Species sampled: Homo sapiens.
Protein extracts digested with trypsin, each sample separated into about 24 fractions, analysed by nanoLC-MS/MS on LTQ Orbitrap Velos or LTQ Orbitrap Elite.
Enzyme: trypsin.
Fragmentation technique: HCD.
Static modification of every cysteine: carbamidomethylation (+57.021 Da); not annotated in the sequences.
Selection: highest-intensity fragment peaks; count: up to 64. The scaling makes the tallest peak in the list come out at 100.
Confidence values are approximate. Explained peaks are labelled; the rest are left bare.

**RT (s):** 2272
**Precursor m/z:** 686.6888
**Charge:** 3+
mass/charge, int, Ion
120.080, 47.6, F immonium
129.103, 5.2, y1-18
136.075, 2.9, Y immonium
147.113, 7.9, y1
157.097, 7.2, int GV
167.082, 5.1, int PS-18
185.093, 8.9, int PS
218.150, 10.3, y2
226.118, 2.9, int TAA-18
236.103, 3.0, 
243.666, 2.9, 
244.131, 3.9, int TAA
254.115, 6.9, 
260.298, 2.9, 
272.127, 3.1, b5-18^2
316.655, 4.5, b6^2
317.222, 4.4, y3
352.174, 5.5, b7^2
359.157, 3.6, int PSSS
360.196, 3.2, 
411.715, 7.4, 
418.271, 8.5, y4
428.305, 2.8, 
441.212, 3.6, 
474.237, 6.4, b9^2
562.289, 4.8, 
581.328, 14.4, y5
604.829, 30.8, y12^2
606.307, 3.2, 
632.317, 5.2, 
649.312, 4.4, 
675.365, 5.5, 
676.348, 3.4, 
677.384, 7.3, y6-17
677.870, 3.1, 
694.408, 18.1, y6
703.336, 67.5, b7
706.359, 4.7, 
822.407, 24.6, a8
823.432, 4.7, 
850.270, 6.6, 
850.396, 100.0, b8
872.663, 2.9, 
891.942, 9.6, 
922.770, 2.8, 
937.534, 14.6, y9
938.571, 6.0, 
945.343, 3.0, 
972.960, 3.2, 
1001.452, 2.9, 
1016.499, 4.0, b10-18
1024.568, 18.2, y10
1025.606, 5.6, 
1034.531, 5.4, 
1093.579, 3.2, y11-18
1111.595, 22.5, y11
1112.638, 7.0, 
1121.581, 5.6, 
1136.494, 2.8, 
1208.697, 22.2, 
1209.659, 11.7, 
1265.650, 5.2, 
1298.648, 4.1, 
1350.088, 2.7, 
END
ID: SSERTAAFPSSSGVIYTVAK 99%
Calculated monoisotopic mass: 2057.0429 Da
Precursor mass error: +0.8 ppm
Bonds covered: 12 of 19
Protein match: Nesprin-1 (SYNE1, Q8NF91)
Location: 8017-8036
Species: Homo sapiens
Precursor neutral mass: 2057.045 Da